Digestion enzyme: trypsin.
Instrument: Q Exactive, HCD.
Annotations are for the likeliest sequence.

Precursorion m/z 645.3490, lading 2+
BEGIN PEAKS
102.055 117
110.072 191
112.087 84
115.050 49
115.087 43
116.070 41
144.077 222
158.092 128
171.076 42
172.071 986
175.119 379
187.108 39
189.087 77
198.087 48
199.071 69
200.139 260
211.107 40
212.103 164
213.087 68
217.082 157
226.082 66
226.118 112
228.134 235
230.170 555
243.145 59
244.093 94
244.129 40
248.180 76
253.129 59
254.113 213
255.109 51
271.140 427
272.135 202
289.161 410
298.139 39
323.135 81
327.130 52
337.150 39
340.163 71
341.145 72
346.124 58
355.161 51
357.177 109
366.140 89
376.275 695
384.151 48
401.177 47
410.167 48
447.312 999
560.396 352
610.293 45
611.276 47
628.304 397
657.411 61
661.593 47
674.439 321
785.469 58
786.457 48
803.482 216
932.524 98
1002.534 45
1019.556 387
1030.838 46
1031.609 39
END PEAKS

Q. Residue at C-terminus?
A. Lysine, K.

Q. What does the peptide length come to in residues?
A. It contains 10 residues.

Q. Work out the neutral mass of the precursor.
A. The m/z less the proton mass (1.00728), all multiplied by 2, is 1288.683 Da.

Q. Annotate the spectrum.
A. 102.055 immonium E | 144.077 a_2 | 172.071 b_2 | 187.108 VS internal | 189.087 SE-CO internal | 199.071 SE-H2O internal | 200.139 NL-CO internal | 217.082 SE internal | 226.082 EN-H2O internal | 226.118 GVS-H2O internal | 228.134 NL internal | 230.170 whole tag | 243.145 a_3 | 244.093 EN internal | 244.129 GVS internal | 253.129 b_3-H2O | 254.113 b_3-NH3 | 271.140 b_3 | 340.163 b_4-H2O | 341.145 b_4-NH3 | 346.124 SEE internal | 357.177 ENL internal | 376.275 y_1 | 447.312 y_2 | 560.396 y_3 | 657.411 y_4-NH3 | 674.439 y_4 | 785.469 y_5-H2O | 786.457 y_5-NH3 | 803.482 y_5 | 932.524 y_6 | 1002.534 y_7-NH3 | 1019.556 y_7

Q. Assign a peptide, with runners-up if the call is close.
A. NGVSEENLAK[+229.1629] - very high, 99%

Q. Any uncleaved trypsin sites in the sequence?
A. No.

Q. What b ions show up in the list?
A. b2 and b3.

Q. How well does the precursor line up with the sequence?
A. Theory gives m/z 645.3486; the error is then +0.7 ppm.